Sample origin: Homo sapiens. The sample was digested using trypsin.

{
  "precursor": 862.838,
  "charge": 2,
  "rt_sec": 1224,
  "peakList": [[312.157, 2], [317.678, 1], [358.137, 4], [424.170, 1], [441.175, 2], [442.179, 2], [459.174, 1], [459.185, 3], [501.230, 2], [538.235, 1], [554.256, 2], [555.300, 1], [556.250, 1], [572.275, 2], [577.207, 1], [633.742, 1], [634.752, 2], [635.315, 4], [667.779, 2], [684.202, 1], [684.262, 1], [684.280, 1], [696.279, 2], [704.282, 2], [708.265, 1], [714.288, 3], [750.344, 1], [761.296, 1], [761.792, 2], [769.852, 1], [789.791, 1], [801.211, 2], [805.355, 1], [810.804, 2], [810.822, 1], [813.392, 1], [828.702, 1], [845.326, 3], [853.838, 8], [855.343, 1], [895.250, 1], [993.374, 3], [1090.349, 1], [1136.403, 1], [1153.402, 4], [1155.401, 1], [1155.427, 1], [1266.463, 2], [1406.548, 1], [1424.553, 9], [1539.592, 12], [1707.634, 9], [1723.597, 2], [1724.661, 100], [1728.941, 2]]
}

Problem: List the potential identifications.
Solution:
* NADGTIC(+57.02)Y(+79.97)DSTHYK	high

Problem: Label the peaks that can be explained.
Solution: b4 (358.137) | b5-H2O (441.175) | b5 (459.185) | b6-H2O (554.256) | b6 (572.275) | y8^2 (577.207) | y9^2 (633.742) | y5 (635.315) | y10^2 (684.262) | b7-H2O (714.288) | y6 (750.344) | y12-H2O^2 (761.296) | y12-NH3^2 (761.792) | b13^2 (789.791) | p-H2O^2 (853.838) | y7 (993.374) | b9 (1090.349) | y8 (1153.402) | y9 (1266.463) | y11-H2O (1406.548) | y11 (1424.553) | y12 (1539.592) | p (1724.661)

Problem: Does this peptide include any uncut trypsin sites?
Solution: No, none.

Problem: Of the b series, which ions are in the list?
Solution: b4, b5, b6, b9 and b13.

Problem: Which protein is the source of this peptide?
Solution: Aldo-keto reductase family 1 member A1 (AKR1A1, P14550), residues 128 to 141.

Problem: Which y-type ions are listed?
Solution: y5, y6, y7, y8, y9, y10, y11 and y12.